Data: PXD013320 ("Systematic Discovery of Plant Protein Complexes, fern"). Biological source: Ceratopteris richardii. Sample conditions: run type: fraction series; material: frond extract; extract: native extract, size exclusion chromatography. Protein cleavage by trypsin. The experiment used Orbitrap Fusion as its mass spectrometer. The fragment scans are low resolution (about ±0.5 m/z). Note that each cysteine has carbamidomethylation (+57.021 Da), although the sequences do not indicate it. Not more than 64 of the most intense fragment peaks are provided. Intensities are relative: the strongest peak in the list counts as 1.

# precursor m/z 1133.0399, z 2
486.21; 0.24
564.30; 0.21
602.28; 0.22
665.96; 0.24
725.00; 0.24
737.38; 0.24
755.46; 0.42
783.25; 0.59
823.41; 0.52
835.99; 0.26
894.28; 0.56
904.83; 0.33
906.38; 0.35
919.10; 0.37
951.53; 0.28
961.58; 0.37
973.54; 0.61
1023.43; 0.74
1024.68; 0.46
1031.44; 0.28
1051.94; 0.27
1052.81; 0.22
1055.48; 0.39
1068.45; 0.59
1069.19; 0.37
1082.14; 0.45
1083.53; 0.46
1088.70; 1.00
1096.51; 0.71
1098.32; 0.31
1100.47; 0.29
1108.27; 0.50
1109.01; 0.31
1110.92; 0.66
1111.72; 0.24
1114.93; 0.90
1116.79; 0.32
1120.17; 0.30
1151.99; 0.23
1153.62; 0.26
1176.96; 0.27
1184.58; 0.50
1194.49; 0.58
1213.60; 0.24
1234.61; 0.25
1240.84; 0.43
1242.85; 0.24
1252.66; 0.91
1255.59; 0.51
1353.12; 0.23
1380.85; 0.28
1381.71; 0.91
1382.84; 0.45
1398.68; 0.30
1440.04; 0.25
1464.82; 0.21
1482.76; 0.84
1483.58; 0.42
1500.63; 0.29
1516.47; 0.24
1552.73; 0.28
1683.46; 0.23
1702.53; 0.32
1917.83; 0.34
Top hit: ALLLEDGATETQEASATSNTDK
Confidence: probable
Modifications: none
Mass error: -0.1 ppm
From protein: polyribonucleotide nucleotidyltransferase (KP509_07G039700, A0A8T2UBI6)
Location: 846-867
Neutral mass: 2264.065 Da
Stretches of unproven order: A1-A8, T11-Q12, S15-T17, S18-K22
Peak assignments: 564.30 (y5) | 783.25 (b8) | 823.41 (y8) | 894.28 (y9) | 1023.43 (y10) | 1234.61 (y12-H2O) | 1242.85 (b12) | 1252.66 (y12) | 1381.71 (y13) | 1382.84 (y13 13C) | 1464.82 (y14-H2O) | 1482.76 (y14) | 1483.58 (y14 13C)